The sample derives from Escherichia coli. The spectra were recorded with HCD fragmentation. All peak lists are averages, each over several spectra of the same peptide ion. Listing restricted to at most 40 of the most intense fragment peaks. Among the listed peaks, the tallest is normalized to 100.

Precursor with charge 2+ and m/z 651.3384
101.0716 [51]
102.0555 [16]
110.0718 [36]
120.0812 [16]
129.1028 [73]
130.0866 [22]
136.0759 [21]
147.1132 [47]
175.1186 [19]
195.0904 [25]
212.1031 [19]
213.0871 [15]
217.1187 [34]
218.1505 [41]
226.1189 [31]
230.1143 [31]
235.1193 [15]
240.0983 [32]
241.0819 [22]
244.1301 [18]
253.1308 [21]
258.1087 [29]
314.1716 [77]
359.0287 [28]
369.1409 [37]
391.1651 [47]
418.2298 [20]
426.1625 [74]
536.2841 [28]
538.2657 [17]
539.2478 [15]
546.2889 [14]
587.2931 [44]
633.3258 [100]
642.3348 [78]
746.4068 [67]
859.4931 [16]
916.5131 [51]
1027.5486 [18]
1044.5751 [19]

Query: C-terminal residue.
K, that is, lysine.

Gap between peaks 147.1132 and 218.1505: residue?
It works out to 71.0373, which fits alanine (A) (residue mass 71.0371).

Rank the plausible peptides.
QEQGLLSQAEAK, 99%

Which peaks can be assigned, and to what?
633.3258 y6, 642.3348 precursor-H2O^2, 426.1625 b4-NH3, 129.1028 y1-H2O, 746.4068 y7, 101.0716 a1, 916.5131 y9, 147.1132 y1, 218.1505 y2, 369.1409 b3-NH3, 240.0983 b2-H2O, 230.1143 a2, 258.1087 b2, 241.0819 b2-NH3, 130.0866 y1-NH3, 418.2298 y4, 1044.5751 y10, 1027.5486 y10-NH3, 538.2657 b5-H2O, 102.0555 E immonium, 859.4931 y8, 539.2478 b5-NH3, 546.2889 y5